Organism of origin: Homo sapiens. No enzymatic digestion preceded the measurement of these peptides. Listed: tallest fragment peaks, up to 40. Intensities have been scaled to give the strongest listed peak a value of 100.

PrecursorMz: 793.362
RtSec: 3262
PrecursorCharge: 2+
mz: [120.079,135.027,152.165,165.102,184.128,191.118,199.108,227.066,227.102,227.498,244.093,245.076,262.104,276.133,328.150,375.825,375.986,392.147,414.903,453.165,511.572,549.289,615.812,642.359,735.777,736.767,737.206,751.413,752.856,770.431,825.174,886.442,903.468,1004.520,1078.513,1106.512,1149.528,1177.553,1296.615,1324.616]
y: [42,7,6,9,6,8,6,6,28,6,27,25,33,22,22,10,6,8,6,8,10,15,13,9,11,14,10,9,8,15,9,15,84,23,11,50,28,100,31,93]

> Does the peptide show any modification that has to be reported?
Yes: cyclisation to pyroglutamate on the N-terminus.

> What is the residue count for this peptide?
Its length is 14 residues.

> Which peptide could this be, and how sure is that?
[Gln->pyro-Glu]-QDEPETPRAVAFQD
Match probability: 99%
Also possible: -

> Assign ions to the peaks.
  120.08 Imm-F
  199.11 internal TP
  227.07 b2
  227.10 internal EP
  244.09 y2-H2O
  245.08 y2-NH3
  262.10 y2
  276.13 internal FQ
  328.15 internal PET
  392.15 y3-NH3
  453.17 b4
  615.81 y11^2
  886.44 y8-NH3
  903.47 y8
  1004.52 y9
  1078.51 a10
  1106.51 b10
  1177.55 b11
  1296.62 a12
  1324.62 b12